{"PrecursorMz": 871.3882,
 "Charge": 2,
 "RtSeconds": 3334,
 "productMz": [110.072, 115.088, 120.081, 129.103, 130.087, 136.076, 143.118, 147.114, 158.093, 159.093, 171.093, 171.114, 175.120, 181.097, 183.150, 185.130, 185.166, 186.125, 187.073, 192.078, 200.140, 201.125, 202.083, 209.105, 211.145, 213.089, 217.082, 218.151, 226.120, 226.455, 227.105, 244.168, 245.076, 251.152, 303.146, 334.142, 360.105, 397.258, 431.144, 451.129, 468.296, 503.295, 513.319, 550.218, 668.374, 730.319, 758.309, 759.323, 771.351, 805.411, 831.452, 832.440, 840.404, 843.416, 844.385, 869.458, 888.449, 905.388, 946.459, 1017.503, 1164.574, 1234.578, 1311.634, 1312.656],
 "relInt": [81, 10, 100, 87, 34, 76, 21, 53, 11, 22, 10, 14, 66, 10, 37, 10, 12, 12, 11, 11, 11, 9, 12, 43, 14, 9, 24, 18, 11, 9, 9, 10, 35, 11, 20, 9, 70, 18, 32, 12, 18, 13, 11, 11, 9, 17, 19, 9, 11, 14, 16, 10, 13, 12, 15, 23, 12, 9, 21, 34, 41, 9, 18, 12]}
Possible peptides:
#1 DEDAFFADYAEAHLK - confident
Modified residues: none
Molecular formula: C79H108N18O27
Monoisotopic mass: 1740.7631 Da
Error: -0.7 ppm
Bonds covered: 11 of 14
Measured neutral mass: 1740.762 Da
Specificity: one end was not made by the enzyme
Fragment ions:
- 147.114: y1
- 397.258: y3
- 468.296: y4
- 668.374: y6
- 831.452: y7
- 946.459: y8
- 1017.503: y9
- 1164.574: y10
- 1311.634: y11
- 245.076: b2
- 360.105: b3
- 431.144: b4
- 129.103: y1-H2O
- 130.087: y1-NH3
- 217.082: a2
- 187.073: int(DA)
- 209.105: int(AH)
- 251.152: int(HL)
- 334.142: int(DAF)
- 110.072: immonium H
- 120.081: immonium F
- 136.076: immonium Y

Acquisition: Enzymatic digestion was performed using trypsin. Dissociation method: HCD.